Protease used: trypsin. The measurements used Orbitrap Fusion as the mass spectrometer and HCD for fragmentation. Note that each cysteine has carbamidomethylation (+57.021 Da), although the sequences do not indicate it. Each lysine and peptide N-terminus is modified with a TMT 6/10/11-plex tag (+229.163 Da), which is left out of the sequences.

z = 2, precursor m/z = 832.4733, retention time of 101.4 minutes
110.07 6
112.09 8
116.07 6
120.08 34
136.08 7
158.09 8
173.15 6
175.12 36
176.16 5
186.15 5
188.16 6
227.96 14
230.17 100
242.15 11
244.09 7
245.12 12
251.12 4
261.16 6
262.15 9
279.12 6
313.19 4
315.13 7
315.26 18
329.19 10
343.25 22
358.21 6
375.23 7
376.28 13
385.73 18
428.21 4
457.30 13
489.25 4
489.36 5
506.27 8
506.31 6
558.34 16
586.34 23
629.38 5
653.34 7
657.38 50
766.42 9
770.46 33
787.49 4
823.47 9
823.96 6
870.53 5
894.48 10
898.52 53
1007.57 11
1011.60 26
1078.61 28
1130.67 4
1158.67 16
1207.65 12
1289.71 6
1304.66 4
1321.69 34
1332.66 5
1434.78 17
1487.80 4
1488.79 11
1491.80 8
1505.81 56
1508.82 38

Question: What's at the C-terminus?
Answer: Arginine [R].

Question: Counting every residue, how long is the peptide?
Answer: It has 12 residues.

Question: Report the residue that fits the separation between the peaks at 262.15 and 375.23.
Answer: The peaks are 113.08 apart, matching leucine or isoleucine (L/I) with residue mass 113.08.

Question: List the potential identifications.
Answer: LNEALQLFMLSR
Confidence: 0.99
Could also be: -

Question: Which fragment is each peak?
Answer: 230.17 is tag ion | 898.52 is b6 | 657.38 is b4 | 175.12 is y1 | 1321.69 is y11 | 120.08 is F immonium | 770.46 is b5 | 1078.61 is y9 | 1011.60 is b7 | 586.34 is b3 | 343.25 is b1 | 315.26 is a1 | 1158.67 is b8 | 558.34 is a3 | 457.30 is b2 | 245.12 is y2-NH3 | 1207.65 is y10 | 1007.57 is y8 | 242.15 is internal LQ | 894.48 is y7 | 766.42 is y6 | 262.15 is y2 | 823.47 is parent-H2O++ | 158.09 is y1-NH3 | 112.09 is R-NH3 immonium | 506.27 is y4 | 244.09 is internal NE | 653.34 is y5 | 315.13 is internal NEA | 375.23 is y3 | 261.16 is internal LF | 823.96 is parent-NH3++ | 279.12 is internal FM | 358.21 is y3-NH3 | 1289.71 is b9 | 629.38 is a4 | 870.53 is a6 | 251.12 is internal FM-CO | 1130.67 is a8 | 313.19 is internal ALQ | 1304.66 is y11-NH3 | 489.25 is y4-NH3 | 428.21 is internal NEAL